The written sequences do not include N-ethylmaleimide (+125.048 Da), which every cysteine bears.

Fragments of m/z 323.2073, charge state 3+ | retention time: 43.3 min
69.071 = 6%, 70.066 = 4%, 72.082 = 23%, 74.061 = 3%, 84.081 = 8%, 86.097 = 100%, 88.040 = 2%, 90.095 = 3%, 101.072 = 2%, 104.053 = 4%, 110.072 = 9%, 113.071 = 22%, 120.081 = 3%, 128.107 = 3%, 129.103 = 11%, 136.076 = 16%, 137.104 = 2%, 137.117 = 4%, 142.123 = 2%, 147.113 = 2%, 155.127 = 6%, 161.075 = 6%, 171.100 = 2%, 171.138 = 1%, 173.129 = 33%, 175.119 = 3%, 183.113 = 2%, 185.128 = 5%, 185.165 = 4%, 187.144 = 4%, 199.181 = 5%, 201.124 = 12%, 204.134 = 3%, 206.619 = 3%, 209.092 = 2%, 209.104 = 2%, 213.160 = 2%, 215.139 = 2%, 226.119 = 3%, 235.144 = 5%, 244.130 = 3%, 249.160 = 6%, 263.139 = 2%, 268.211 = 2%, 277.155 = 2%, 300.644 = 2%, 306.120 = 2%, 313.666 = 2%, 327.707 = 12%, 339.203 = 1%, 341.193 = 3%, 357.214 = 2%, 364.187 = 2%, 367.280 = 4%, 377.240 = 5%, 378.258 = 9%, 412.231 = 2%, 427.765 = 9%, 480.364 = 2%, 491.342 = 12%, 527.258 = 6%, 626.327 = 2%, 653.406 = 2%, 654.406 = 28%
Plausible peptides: {"ITVYLGK(+8.01)R(+10.01)": "99%"}
Precursor error: +2.0 ppm
Explained intensity: 64%
Backbone bonds with an ion: 6 of 7
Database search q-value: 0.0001
From protein: Kurtz arrestin (krz, Q9V393)
Protein's organism: Drosophila melanogaster
Measured neutral mass: 966.600 Da
Order not fixed by the main ion series: G6-K7
Identified fragments: 72.08 immonium V, 74.06 immonium T, 86.10 immonium L/I, 136.08 immonium Y, 173.13 TV-CO internal, 183.11 TV-H2O internal, 185.13 y1, 187.14 a2, 201.12 TV internal, 215.14 b2, 235.14 VY-CO internal, 249.16 YL-CO internal, 263.14 VY internal, 277.16 YL internal, 327.71 y5²⁺, 364.19 TVY internal, 377.24 y6²⁺, 378.26 y3, 427.77 y7²⁺, 491.34 y4, 654.41 y5

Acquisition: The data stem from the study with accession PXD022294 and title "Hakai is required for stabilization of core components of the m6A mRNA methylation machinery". The origin of the sample is Drosophila melanogaster. The peptides come from proteins digested with trypsin. Instrument and fragmentation method: Q Exactive Plus, HCD.